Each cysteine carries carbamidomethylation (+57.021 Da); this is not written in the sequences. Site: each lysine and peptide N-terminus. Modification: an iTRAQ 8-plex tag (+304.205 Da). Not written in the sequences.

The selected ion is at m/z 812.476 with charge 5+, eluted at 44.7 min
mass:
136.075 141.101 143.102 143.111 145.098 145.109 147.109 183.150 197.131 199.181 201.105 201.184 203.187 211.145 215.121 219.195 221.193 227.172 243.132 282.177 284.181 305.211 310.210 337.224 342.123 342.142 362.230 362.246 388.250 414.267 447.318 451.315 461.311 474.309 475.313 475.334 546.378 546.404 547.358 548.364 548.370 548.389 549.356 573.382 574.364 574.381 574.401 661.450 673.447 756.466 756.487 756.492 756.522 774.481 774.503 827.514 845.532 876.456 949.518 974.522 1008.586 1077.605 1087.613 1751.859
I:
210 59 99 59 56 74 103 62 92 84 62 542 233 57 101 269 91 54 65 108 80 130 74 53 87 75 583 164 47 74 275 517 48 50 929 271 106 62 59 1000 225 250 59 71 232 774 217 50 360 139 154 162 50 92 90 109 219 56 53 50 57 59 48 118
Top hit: GIVVTAYSPLGSPDRPSAKPEDPVLLEIPK (confidence 90%)
Modified residues: only the fixed ones; Calculated mass: 4057.3231 Da; Share of listed intensity explained: 48%; Cleavages seen: 11 of 29; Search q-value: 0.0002
Matched peaks: 451.315 [y1]; 548.370 [y2]; 661.450 [y3]; 362.230 [b1]; 475.313 [b2]; 574.381 [b3]; 673.447 [b4]; 774.503 [b5]; 845.532 [b6]; 1008.586 [b7]; 949.518 [b22^3+]; 549.356 [y7-H2O^2+]; 756.492 [b5-H2O]; 827.514 [b6-H2O]; 1077.605 [b8-H2O]; 447.318 [a2]; 546.378 [a3]; 227.172 [internal-LL]; 243.132 [internal-LE]; 310.210 [internal-PVL]; 136.075 [imm(Y)]; 305.211 [intact tag]

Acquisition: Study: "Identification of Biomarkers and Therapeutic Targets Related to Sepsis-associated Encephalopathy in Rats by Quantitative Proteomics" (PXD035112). The sample was sourced from Rattus norvegicus. Whole brains (3 pooled per tube) lysed in SDS buffer, reduced, alkylated, trypsin digested, iTRAQ 8-plex labelled, high-pH reversed-phase fractionated into 12 fractions, nano-LC C18 with data-dependent acquisition on a TripleTOF 5600. Recorded for this sample: strain: Sprague-Dawley; material: whole brain tissue; time: 24 h after surgery; mixed groups: cecal ligation and puncture sepsis and sham surgery. Peptides were produced with trypsin as the protease. MS instrument: TripleTOF 5600.